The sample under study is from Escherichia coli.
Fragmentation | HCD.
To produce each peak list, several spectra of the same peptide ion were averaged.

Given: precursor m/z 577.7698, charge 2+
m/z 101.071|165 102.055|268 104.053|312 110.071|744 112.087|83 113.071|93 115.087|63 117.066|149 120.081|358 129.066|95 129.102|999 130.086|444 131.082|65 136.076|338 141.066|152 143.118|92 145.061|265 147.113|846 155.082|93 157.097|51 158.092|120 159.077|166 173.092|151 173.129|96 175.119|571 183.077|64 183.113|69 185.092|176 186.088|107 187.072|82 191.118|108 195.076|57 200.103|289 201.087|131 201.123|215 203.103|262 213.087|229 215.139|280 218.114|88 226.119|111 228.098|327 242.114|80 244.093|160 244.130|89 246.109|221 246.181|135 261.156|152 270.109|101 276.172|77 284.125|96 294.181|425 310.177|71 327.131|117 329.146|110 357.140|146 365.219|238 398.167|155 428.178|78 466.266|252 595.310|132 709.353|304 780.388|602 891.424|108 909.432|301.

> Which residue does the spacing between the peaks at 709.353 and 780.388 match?
Taking the difference yields 71.035, in agreement with alanine (A), residue mass 71.037.

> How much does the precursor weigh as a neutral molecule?
It comes to 1153.525 Da, via (m/z − 1.00728) × 2.

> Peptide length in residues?
Length: 11 residues.

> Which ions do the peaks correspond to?
102.06  immonium E
117.07  a2
120.08  immonium F
129.10  y1-H2O
130.09  y1-NH3
145.06  b2
147.11  y1
218.11  a3
228.10  b3-H2O
246.11  b3
276.17  y2-H2O
294.18  y2
357.14  b4-H2O
365.22  y3
428.18  b5-H2O
466.27  y4
595.31  y5
709.35  y6
780.39  y7
891.42  y8-H2O
909.43  y8

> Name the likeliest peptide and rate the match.
SGTEANETAFK
Match confidence: very strong

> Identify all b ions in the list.
b2 and b3.